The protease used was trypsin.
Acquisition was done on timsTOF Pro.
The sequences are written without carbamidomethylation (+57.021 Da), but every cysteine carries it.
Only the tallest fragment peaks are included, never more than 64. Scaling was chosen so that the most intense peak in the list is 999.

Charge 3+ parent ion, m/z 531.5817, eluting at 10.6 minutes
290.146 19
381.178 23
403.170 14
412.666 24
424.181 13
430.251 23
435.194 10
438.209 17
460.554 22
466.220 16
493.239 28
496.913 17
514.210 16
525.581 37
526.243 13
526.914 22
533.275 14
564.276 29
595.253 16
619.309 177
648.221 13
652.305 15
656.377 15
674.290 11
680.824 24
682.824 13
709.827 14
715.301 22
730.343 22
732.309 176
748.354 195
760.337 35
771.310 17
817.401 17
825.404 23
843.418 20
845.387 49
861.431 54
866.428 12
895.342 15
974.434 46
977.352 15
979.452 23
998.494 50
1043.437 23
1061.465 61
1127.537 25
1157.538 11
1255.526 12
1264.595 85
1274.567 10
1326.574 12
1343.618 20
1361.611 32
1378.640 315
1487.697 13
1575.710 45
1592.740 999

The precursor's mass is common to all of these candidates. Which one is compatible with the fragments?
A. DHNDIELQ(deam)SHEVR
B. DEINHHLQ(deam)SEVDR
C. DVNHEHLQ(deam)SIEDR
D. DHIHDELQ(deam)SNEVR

Choice C (DVNHEHLQ(deam)SIEDR). Tally of matched b and y ions: 2 for A, 2 for B, 15 for C and 0 for D.

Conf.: secure
Assignments: 1592.740 p; 1378.640 y11; 748.354 y6; 619.309 y5; 732.309 b6; 1264.595 y10; 1061.465 b9; 861.431 y7; 998.494 y8; 845.387 b7; 974.434 b8; 525.581 p-H2O 3+; 1361.611 y11-NH3; 564.276 y9 2+; 493.239 y12 3+; 1127.537 y9; 680.824 y11-H2O 2+; 1043.437 b9-H2O; 730.343 y6-H2O; 843.418 y7-H2O; 290.146 y2; 817.401 a7; 595.253 b5; 652.305 b11 2+; 1157.538 b10-NH3